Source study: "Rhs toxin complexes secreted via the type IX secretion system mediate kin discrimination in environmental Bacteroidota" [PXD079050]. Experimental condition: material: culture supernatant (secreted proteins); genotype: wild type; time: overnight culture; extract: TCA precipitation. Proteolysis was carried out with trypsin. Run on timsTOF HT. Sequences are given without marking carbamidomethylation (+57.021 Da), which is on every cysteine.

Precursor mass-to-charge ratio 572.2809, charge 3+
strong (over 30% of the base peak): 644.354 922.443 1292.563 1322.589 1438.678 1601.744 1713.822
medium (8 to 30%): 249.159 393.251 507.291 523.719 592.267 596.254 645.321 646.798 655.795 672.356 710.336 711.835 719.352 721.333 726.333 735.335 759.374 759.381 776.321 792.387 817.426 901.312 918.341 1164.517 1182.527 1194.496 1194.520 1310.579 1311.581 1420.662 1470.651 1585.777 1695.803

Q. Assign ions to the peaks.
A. y3 at 393.251, y4 at 507.291, y5 at 644.354, y6 at 759.381, y7 at 922.443, y9 at 1182.527, y10 at 1310.579, y10^2+ at 655.795, y11 at 1438.678, y12 at 1601.744, b10 at 1322.589, b11^2+ at 735.335, y9-H2O at 1164.517, y10-H2O at 1292.563, y10-H2O^2+ at 646.798, y11-H2O at 1420.662, b5-NH3 at 645.321, b9-NH3^2+ at 596.254, b11-H2O^2+ at 726.333, a2 at 249.159, y10 isotope at 1311.581

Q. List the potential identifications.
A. LYKQEMYDHNFVK [very strong, 99%]